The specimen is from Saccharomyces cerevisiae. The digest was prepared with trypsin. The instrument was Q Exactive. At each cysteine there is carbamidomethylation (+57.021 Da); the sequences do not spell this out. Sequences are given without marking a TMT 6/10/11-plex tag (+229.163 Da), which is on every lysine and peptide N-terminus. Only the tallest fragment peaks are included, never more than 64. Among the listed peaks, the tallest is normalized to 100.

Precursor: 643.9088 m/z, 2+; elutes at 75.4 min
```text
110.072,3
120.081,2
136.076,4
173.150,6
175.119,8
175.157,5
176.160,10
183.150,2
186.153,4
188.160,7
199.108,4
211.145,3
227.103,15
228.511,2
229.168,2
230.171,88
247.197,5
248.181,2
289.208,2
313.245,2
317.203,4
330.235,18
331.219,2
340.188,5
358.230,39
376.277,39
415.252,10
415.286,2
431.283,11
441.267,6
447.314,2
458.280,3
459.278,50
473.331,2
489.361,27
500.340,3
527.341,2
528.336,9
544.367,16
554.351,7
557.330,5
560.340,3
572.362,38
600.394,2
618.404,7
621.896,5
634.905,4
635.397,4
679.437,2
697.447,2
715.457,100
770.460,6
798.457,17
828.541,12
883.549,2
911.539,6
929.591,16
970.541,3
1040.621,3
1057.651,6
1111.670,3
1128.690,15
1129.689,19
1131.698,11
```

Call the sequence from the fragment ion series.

The precursor has m/z 643.9088 and charge 2+, which gives a neutral mass of 1285.803 Da.

Start at 19.018 (water plus a proton) and follow the y series from the C-terminus:
y1 376.277: +357.259 = K(+229.16)
y2 489.361: +113.084 = L/I
y3 618.404: +129.043 = E
y4 715.457: +97.053 = P
y5 828.541: +113.084 = L/I
y6 929.591: +101.050 = T
Last y ion to whole peptide (MH+): 357.22 = Q with the terminal +229.16

b ladder, starting at 1.007 for a proton, read from the N-terminus:
b1 358.230: +357.223 = Q with the terminal +229.16
b2 459.278: +101.048 = T
b3 572.362: +113.084 = L/I
b5 798.457: +226.095 = possibly E + P (order not shown)
b6 911.539: +113.082 = L/I
End of the b ladder to MH+ - H2O: 357.26 = K(+229.16)

Spectrum assigned to QTLPEIK (calc. 1285.801 Da). These steps cannot tell L from I.

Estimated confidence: confident
Ion assignments: 715.457 y4, 230.171 tag ion, 459.278 b2, 358.230 b1, 376.277 y1, 572.362 b3, 489.361 y2, 330.235 a1, 798.457 b5, 544.367 a3, 929.591 y6, 227.103 internal PE, 828.541 y5, 431.283 a2, 554.351 b3-H2O, 618.404 y3, 770.460 a5, 911.539 b6, 441.267 b2-H2O, 340.188 internal LPE, 634.905 parent-H2O²⁺, 199.108 internal PE-CO, 635.397 parent-NH3²⁺, 211.145 internal LP, 183.150 internal LP-CO, 883.549 a6, 600.394 y3-H2O, 697.447 y4-H2O